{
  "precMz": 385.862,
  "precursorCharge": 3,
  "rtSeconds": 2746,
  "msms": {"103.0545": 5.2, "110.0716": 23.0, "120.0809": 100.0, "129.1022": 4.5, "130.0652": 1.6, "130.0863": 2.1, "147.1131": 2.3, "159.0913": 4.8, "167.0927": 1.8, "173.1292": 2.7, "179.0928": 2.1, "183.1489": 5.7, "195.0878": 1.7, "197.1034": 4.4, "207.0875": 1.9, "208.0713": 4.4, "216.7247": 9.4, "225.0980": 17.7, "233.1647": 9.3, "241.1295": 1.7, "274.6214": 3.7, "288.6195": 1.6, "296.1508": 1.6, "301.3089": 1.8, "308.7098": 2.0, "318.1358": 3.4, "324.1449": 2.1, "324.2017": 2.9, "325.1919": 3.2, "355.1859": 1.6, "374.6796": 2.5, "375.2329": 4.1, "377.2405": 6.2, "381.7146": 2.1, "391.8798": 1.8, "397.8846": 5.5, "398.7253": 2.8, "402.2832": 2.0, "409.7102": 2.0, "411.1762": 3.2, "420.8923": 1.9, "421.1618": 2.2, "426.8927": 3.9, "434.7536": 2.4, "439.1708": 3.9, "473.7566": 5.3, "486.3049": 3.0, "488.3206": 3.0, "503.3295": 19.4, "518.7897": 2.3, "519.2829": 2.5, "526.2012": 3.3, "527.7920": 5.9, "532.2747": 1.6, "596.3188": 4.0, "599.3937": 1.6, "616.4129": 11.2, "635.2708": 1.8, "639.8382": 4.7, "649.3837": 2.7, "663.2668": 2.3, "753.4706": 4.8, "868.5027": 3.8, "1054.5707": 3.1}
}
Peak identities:
120.0809  Imm-F
129.1022  y1-18
130.0863  y1-17
147.1131  y1
325.1919  y5^2
398.7253  y6^2
649.3837  y5
First choice: NNMFAQFRK (confidence 90%)
Monoisotopic mass: 1154.5655 Da | Matched intensity: 32% | Source protein: Exocyst complex component 6B (Exoc6b, A6H5Z3) | Precursor neutral mass: 1154.564 Da | Order not fixed by the main ion series: N1-M3, A5-R8
Likely co-fragmented peptide: FLSHWDHITRVK, charge 4, m/z 385.46; its peaks: y3 402.2832, y4 503.3295, y5 616.4129, y6 753.4706, y7 868.5027

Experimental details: The sample under study is from Mus musculus. Sample details: strain: C57BL/10J; extract: SDS lysate, MED FASP LysC and trypsin digest. Proteins were subjected to digestion with trypsin. Run on Q Exactive HF, fragmented with HCD.